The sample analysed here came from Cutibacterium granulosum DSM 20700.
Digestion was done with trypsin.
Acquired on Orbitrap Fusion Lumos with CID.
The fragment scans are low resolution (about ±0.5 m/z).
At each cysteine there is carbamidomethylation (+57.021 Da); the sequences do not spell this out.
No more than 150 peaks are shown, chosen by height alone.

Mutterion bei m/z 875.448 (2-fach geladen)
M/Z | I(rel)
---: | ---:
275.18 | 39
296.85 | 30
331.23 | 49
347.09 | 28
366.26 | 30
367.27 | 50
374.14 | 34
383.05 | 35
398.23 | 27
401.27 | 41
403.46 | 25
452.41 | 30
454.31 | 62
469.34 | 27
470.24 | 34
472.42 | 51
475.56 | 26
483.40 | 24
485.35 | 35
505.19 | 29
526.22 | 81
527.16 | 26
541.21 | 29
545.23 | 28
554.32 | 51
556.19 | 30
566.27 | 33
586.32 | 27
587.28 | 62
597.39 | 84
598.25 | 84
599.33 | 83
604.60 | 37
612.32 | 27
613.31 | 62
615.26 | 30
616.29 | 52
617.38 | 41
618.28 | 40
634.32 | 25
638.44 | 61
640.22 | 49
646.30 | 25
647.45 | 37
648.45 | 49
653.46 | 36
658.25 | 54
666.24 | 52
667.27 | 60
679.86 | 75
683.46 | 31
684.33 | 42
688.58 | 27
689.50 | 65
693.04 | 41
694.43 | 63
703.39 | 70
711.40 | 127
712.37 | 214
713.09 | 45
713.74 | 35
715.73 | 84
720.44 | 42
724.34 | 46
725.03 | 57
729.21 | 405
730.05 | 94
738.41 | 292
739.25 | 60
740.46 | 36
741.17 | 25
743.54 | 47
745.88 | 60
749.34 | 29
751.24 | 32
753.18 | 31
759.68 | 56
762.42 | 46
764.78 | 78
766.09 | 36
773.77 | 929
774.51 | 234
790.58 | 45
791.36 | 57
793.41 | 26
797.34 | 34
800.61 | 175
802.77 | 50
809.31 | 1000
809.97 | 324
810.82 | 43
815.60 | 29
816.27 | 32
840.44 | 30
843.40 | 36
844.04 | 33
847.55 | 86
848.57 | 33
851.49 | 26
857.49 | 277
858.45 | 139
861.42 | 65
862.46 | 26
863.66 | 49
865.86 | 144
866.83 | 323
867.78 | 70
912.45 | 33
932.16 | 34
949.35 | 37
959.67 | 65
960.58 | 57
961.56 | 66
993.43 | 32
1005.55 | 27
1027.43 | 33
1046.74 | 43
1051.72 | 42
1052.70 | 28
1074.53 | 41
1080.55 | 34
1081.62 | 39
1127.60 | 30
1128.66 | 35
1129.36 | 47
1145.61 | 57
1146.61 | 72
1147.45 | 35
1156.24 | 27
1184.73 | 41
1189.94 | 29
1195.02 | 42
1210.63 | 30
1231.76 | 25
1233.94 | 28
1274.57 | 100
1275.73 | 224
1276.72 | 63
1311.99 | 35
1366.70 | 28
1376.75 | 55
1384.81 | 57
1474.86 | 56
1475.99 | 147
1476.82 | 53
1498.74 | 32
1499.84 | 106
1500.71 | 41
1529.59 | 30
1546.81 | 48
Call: LHDSITGHVSVETVAAN
Confidence in the match: secure, 99%
Modifications: none
Bonds covered: 11 of 16
From protein: 50S ribosomal protein L9 (H641_02678, U1FDF2)
Observed mass: 1748.881 Da
Residues whose order the peaks leave open: L1-H2, S4-I5, T6-H8, V9-S10
Fragment annotation:
ion	m/z
y(3)	275.18
b(3)	366.26
y(4)	374.14
y(7)	703.39
b(14)^2	738.41
b(15)^2	773.77
b(16)-18^2	800.61
b(16)^2	809.31
b(8)	861.42
b(8)+i	862.46
p-18^2	866.83
b(11)-18	1128.66
b(11)	1146.61
b(11)+i	1147.45
y(12)	1184.73
b(12)	1275.73
b(12)+i	1276.72
b(13)	1376.75
y(14)	1384.81
b(14)	1475.99
b(14)+i	1476.82
y(15)	1499.84
y(15)+i	1500.71
b(15)	1546.81